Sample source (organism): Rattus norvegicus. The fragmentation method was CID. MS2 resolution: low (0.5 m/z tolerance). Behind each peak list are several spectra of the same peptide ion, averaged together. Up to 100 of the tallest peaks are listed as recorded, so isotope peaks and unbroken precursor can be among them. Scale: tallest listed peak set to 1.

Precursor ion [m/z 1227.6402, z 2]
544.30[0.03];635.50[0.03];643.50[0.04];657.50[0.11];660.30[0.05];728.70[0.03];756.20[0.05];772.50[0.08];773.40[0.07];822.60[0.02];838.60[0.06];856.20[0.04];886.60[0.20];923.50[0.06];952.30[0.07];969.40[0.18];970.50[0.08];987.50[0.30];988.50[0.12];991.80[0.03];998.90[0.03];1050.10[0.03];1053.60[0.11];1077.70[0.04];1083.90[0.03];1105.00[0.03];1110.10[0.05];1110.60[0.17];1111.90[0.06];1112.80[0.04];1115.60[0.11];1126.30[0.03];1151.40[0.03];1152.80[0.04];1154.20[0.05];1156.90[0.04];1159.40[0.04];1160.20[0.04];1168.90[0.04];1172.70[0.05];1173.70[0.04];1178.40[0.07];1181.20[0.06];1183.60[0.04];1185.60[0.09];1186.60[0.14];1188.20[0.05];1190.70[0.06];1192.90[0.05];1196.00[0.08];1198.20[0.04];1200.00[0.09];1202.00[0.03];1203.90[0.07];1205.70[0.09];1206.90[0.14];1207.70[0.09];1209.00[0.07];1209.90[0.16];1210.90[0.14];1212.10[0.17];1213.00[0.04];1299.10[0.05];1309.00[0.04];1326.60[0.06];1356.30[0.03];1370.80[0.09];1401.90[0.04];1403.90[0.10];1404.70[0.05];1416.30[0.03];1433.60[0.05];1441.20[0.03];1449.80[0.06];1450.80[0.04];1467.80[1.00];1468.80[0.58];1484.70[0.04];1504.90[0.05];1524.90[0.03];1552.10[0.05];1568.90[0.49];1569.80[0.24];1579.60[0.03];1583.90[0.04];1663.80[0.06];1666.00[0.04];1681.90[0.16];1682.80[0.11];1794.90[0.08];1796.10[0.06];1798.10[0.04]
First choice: AM(ox)NLDVLLTPM(ox)LGPALDLNTPGR
Estimated confidence: firm, 99%
Alternatives: -
Mods: oxidation on M2 and oxidation on M11 | Elemental formula: C106H180N28O34S2 | Intensity explained: 48% | Bond coverage: 9 of 22 | From protein: Fatty-acid amide hydrolase 1 (Faah, P97612) | Protein's organism: Rattus norvegicus
Peak identities: 657.50 y6, 660.30 b6, 772.50 y7, 773.40 b7, 886.60 b8, 969.40 b9-H2O, 987.50 b9, 988.50 b9 M+1, 1053.60 y10, 1110.60 y11, 1205.70 y12-H2O, 1370.80 y13, 1449.80 y14-H2O, 1467.80 y14, 1468.80 y14 M+1, 1568.90 y15, 1681.90 y16, 1682.80 y16 M+1